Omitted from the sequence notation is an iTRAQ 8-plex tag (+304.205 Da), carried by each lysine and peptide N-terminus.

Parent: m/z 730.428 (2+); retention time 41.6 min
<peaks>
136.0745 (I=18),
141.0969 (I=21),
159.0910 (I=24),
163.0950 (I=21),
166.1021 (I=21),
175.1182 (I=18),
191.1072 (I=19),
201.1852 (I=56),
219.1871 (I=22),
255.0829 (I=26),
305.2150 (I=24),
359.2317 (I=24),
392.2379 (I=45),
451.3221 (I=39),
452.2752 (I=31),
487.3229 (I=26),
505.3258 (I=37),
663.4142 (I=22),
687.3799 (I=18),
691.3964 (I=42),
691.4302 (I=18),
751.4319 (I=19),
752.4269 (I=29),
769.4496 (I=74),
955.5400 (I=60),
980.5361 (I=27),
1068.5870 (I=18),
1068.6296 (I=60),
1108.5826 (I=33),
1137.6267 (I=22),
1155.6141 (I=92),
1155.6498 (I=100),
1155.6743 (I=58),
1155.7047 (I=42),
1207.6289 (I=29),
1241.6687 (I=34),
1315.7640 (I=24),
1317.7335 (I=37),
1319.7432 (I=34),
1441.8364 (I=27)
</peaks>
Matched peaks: 769.4496 is y7 | 955.5400 is y8 | 1068.6296 is y9 | 392.2379 is b1 | 691.3964 is b3 | 505.3258 is b2 | 752.4269 is y7-NH3 | 487.3229 is b2-H2O | 159.0910 is Imm-W | 359.2317 is y3 | 663.4142 is a3 | 751.4319 is y7-H2O | 175.1182 is y1
Proposed sequence: SLWPLAEALR (90%)
Modified residues: only the fixed ones
Share of listed intensity explained: 35%
Bond coverage: 5 of 9
From protein: Glutamine amidotransferase (TEU_10735, A0A097QWE4)
Measured neutral mass: 1458.841 Da
Residues whose order the peaks leave open: P4-E7, A8-L9

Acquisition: Source organism: Thermococcus eurythermalis. Cells lysed in urea/thiourea/CHAPS, reduced, alkylated, acetone precipitated, trypsin digested, 8-plex iTRAQ labelled, pooled, SCX fractionated into 20 fractions; nano-LC C18 35 min gradient, TripleTOF 5600 IDA. Experimental condition: strain: A501; material: cells; medium: Thermococcales rich medium; genome: CP008887-CP008888. enzyme=trypsin. MS used: TripleTOF 5600.